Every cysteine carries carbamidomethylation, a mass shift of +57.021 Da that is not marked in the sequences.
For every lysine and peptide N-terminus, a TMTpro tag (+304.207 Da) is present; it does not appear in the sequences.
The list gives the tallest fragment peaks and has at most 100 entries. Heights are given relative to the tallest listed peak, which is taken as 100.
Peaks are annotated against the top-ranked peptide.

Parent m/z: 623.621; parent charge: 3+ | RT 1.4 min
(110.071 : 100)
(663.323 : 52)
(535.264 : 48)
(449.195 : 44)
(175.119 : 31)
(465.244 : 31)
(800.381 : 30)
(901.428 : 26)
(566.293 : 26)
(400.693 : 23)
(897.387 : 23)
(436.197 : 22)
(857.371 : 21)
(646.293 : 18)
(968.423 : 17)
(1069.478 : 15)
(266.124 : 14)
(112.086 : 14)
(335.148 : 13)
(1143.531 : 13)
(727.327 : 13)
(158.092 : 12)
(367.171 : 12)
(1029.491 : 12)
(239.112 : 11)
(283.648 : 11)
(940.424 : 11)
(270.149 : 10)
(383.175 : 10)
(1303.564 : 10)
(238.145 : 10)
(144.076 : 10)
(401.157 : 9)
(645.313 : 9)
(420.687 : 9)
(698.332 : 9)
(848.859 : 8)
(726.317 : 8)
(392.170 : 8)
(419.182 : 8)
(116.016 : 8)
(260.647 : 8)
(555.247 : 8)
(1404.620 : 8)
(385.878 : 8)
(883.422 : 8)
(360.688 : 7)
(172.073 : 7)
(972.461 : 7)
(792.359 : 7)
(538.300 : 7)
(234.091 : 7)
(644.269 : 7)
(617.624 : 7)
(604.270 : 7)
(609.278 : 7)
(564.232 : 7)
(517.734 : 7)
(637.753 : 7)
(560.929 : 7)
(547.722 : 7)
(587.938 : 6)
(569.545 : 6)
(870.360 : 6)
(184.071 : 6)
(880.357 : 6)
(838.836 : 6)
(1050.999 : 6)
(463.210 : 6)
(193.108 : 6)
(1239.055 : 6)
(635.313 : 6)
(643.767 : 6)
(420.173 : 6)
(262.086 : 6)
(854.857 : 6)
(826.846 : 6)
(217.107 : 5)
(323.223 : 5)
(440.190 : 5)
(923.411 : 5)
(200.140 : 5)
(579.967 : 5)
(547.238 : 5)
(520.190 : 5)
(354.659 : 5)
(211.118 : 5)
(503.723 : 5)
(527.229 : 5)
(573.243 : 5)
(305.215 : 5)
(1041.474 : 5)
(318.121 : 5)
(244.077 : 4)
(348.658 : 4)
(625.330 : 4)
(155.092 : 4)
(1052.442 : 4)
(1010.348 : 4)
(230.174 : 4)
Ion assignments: 110.07 (H immonium); 112.09 (R-NH3 immonium); 144.08 (int. NG-CO); 158.09 (y1-NH3); 172.07 (int. NG); 175.12 (y1); 211.12 (int. TH-CO); 234.09 (int. TC-CO); 239.11 (int. TH); 244.08 (int. TC-H2O); 262.09 (int. TC); 266.12 (int. HQ); 305.22 (cleaved tag); 318.12 (y2-NH3); 335.15 (y2); 367.17 (int. THQ); 400.69 (y6²⁺); 436.20 (y3); 465.24 (b1); 535.26 (y4); 538.30 (a2); 566.29 (b2); 643.77 (y11-NH3²⁺); 644.27 (y11-NH3²⁺ iso1); 645.31 (y5-H2O); 646.29 (y5-NH3); 663.32 (y5); 698.33 (a3); 726.32 (b3); 800.38 (y6); 880.36 (b5-NH3); 883.42 (y7-H2O); 897.39 (b5); 901.43 (y7); 940.42 (a6); 968.42 (b6); 972.46 (y8); 1029.49 (y9); 1041.47 (a7); 1052.44 (b7-NH3); 1069.48 (b7); 1143.53 (y10); 1303.56 (y11); 1404.62 (y12)
Rank 1: CTCNGATHQVTCR, probability 99%
Modifications: only the fixed ones; Elemental formula: C66[13C]7H122N24[15N]2O25S3; Backbone bonds with an ion: 12 of 12; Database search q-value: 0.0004; Protein: IgGFc-binding protein (FCGBP, Q9Y6R7); Precursor neutral mass: 1867.841 Da

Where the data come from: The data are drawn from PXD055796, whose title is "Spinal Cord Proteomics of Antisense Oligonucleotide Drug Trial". Species of origin: Homo sapiens. Protease used: trypsin. Acquired on Orbitrap Astral with HCD.